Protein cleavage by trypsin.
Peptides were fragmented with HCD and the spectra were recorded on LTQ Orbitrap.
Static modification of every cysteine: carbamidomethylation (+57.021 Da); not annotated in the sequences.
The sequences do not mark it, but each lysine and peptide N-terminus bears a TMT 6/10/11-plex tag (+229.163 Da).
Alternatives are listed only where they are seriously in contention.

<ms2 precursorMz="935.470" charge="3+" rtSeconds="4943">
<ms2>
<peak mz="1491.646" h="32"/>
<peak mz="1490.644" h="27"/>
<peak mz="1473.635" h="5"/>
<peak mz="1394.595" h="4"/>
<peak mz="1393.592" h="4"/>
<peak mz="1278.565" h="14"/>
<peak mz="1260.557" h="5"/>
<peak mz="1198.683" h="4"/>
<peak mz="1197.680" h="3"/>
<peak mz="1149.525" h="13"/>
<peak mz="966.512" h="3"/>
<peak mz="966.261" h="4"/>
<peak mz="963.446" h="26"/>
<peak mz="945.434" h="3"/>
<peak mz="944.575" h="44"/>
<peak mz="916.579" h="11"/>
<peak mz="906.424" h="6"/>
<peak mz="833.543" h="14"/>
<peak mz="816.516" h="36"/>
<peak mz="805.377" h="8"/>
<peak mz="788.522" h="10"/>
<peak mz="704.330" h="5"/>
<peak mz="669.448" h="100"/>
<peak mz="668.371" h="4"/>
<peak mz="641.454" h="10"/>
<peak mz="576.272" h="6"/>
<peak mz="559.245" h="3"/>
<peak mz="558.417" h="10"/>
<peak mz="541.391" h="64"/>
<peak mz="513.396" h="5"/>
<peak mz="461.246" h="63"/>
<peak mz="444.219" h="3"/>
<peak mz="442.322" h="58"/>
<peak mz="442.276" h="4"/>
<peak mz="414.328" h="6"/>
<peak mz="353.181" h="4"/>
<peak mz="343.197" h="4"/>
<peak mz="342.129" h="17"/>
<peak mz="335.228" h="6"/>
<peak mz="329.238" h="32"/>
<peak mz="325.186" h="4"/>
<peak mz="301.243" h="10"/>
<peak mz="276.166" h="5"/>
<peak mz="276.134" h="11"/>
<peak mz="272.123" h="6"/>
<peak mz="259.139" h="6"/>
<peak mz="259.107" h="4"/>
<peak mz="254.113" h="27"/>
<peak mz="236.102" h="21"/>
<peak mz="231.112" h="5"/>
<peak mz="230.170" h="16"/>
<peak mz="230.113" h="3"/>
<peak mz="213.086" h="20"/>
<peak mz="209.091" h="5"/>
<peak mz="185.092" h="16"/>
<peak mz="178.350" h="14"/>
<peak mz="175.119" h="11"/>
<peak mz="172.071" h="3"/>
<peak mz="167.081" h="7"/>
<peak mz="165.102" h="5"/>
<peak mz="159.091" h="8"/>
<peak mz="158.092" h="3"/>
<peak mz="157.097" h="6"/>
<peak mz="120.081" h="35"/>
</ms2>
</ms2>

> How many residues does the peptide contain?
23 residues.

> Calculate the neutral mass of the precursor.
From (m/z − 1.00728) × 3 we get 2803.388 Da.

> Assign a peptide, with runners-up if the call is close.
  VIVQFQPSSVPDEWGTTQDGQTR | almost certain

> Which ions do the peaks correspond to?
m/z 120.08: imm(F)
m/z 157.10: internal-PS-CO
m/z 158.09: y1-NH3
m/z 159.09: imm(W)
m/z 167.08: internal-PS-H2O
m/z 175.12: y1
m/z 185.09: internal-PS
m/z 213.09: internal-PD
m/z 230.11: internal-TQ
m/z 230.17: tag ion
m/z 254.11: internal-PSS-H2O
m/z 259.14: y2-NH3
m/z 272.12: internal-PSS
m/z 276.13: internal-QF
m/z 276.17: y2
m/z 301.24: a1
m/z 329.24: b1
m/z 342.13: internal-PDE
m/z 414.33: a2
m/z 442.32: b2
m/z 444.22: y4-NH3
m/z 461.25: y4
m/z 513.40: a3
m/z 541.39: b3
m/z 559.25: y5-NH3
m/z 576.27: y5
m/z 641.45: a4
m/z 669.45: b4
m/z 704.33: y6
m/z 788.52: a5
m/z 805.38: y7
m/z 816.52: b5
m/z 906.42: y8
m/z 916.58: a6
m/z 944.58: b6
m/z 945.43: y9-H2O
m/z 963.45: y9
m/z 1149.53: y10
m/z 1197.68: b9-H2O
m/z 1198.68: b9-H2O isotope
m/z 1260.56: y11-H2O
m/z 1278.57: y11
m/z 1393.59: y12
m/z 1394.60: y12 isotope
m/z 1490.64: y13
m/z 1491.65: y13 isotope